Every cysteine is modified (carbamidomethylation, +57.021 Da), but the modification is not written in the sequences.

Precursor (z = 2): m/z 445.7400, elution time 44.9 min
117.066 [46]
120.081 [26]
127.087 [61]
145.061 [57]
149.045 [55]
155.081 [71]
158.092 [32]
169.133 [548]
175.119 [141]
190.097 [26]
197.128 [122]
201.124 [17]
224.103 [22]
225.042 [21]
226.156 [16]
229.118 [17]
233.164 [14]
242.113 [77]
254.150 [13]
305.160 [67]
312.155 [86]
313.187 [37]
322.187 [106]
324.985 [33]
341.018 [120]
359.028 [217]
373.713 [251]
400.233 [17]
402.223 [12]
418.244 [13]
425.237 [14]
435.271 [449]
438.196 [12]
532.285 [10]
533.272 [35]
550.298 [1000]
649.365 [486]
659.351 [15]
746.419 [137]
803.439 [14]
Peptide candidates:
  SGPVDLFR - 0.99
PTMs: none
Precursor mass error: -0.4 ppm
Cleavages seen: 7 of 7
Protein match: Leukocyte receptor cluster member 1 (LENG1, Q96BZ8)
Residues the ladder does not order: none
Peak annotations: 117.07 a2; 120.08 immonium F; 127.09 int. GP-CO; 145.06 b2; 155.08 int. GP; 158.09 y1-NH3; 169.13 int. PV-CO; 175.12 y1; 197.13 int. PV; 201.12 int. DL-CO; 224.10 b3-H2O; 229.12 int. DL; 242.11 b3; 254.15 int. GPV; 305.16 y2-NH3; 312.16 int. PVD; 322.19 y2; 373.71 y6++; 402.22 y7++; 418.24 y3-NH3; 425.24 int. PVDL; 435.27 y3; 438.20 b5-H2O; 532.29 y4-H2O; 533.27 y4-NH3; 550.30 y4; 649.37 y5; 746.42 y6; 803.44 y7

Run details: The sample comes from Homo sapiens. Ion dissociation was performed by HCD.